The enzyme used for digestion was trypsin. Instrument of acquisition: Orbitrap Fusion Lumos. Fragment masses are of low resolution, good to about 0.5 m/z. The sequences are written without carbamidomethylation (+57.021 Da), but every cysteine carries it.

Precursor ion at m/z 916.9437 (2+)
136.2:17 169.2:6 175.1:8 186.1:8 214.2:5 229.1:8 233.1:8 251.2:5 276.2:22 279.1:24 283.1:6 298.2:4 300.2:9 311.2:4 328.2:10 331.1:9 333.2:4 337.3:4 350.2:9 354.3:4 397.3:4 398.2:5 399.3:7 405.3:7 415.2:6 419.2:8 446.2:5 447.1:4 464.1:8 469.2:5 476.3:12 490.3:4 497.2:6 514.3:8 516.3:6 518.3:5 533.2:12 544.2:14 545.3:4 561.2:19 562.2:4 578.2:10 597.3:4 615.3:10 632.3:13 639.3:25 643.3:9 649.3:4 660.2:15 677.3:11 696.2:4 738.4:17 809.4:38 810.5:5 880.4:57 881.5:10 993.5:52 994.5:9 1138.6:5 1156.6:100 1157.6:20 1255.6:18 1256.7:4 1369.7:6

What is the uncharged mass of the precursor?
1831.873 Da [(m/z − 1.00728) × 2].

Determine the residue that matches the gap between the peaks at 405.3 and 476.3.
The two peaks differ by 71.0; this matches alanine (A), residue mass 71.0.

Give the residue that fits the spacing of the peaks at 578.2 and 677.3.
The match is valine (V): gap 99.1, residue mass 99.1.

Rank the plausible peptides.
  YDANNVYLAAVYAETR - 99%

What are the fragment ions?
ion	m/z
y1	175.1
a2	251.2
y2	276.2
b2	279.1
b3-NH3	333.2
b3	350.2
y3	405.3
b4-H2O	446.2
b4	464.1
y4	476.3
y9++	497.2
b5-NH3	561.2
b5-NH3 isotope	562.2
b5	578.2
y5	639.3
a6	649.3
b6-NH3	660.2
b6	677.3
y6	738.4
y7	809.4
y7 isotope	810.5
y8	880.4
y8 isotope	881.5
y9	993.5
y9 isotope	994.5
y10-H2O	1138.6
y10	1156.6
y10 isotope	1157.6
y11	1255.6
y11 isotope	1256.7
y12	1369.7